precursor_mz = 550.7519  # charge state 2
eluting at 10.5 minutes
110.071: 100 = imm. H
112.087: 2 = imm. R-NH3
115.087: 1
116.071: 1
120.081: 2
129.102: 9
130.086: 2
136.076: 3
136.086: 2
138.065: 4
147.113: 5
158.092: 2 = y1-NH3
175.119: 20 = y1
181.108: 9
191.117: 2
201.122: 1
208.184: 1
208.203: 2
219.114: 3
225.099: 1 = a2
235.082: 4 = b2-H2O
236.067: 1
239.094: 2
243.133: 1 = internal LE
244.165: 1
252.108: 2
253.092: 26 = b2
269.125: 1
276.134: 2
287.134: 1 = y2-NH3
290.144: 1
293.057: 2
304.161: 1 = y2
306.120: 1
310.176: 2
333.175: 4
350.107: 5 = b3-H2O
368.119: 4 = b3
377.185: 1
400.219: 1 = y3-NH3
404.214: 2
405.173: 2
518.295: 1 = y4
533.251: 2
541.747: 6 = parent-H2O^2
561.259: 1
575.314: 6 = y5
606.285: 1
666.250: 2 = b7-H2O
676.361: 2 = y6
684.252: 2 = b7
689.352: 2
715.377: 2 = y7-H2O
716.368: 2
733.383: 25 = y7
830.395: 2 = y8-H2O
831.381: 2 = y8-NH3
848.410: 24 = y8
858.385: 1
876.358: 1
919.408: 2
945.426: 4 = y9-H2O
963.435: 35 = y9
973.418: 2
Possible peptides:
  HDDGTGTLER, 99%
Mods: none
Chemical formula: C43H69N15O19
Calculated monoisotopic mass: 1099.4894 Da
Intensity explained: 77%

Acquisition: Peptides were produced with trypsin as the protease. Instrument: Q Exactive, HCD.